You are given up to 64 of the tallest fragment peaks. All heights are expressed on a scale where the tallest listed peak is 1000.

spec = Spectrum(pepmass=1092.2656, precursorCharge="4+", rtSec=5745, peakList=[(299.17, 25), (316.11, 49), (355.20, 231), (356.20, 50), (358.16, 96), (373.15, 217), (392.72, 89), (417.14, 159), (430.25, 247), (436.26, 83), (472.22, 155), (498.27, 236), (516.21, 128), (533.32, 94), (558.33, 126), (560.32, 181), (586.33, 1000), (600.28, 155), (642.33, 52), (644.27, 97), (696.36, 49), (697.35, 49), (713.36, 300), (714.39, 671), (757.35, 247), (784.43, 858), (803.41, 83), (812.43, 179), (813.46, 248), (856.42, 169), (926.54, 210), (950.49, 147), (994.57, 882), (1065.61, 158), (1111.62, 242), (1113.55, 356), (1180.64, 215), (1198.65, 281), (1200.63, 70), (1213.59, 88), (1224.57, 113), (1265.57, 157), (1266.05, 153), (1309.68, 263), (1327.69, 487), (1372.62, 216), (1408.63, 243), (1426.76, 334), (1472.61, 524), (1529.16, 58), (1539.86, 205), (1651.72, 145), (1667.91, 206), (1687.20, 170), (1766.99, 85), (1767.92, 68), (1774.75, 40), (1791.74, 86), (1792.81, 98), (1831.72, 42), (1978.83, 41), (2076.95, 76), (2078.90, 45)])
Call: [Gln->pyro-Glu]-QVLVHWGFYPDSYDTWVHSNDVDAEIEDAPIPEKPWK (prob. 0.90)
PTMs: cyclisation to pyroglutamate on the N-terminus; Monoisotopic mass: 4365.0331 Da; Mass error: +0.0 ppm; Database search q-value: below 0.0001; Source protein: SWI/SNF complex subunit SMARCC1 (Smarcc1, P97496); Protein positions: 227-263; Taxon: Mus musculus
Peak labels: 355.20 int PEK, 358.16 int IED, 392.72 y6(2+), 430.25 y3, 533.32 y9(2+), 558.33 y4, 560.32 b5, 784.43 y6, 803.41 b7, 950.49 b8, 994.57 y8, 1065.61 y9, 1113.55 b9, 1180.64 y10, 1265.57 b21(2+), 1309.68 y11, 1372.62 b23(2+), 1774.75 b15-17, 2076.95 b17

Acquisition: The origin of the sample is Mus musculus. Recorded for this sample: material: nuclear extract; extract: GFP-trap immunoprecipitate. enzyme=trypsin. Run on Q Exactive HF-X, fragmented with HCD.